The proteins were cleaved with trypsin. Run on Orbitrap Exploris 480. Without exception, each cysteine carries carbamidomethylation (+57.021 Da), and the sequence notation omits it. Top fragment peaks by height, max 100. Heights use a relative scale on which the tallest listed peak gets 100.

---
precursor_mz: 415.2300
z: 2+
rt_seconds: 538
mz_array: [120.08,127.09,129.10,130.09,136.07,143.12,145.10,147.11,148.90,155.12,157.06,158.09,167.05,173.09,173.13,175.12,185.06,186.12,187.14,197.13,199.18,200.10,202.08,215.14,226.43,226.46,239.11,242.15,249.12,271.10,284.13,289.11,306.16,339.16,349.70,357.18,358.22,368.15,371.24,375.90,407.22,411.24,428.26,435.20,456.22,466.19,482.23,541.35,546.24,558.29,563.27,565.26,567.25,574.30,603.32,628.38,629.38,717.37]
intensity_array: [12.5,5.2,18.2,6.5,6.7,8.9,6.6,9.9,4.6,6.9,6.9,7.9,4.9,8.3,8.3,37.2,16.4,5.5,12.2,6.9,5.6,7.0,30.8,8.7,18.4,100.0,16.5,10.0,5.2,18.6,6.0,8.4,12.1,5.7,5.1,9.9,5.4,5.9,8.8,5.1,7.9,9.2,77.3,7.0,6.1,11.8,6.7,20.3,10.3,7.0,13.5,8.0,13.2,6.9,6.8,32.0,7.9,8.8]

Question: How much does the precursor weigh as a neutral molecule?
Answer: 828.445 Da, i.e. (m/z − 1.00728) × 2.

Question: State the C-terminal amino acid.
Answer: R, that is, arginine.

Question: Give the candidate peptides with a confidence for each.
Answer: SNSIGPVR
Match confidence: firm, 99%

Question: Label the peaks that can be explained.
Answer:
y1: 175.12
y3: 371.24
y4: 428.26
y5: 541.35
y6: 628.38
b2: 202.08
b3: 289.11
y1-NH3: 158.09
y4-NH3: 411.24
b2-NH3: 185.06
b3-H2O: 271.10

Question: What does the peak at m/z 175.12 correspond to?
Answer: For m/z 175.12, the assignment is y1: the last residue (R), charge 1+.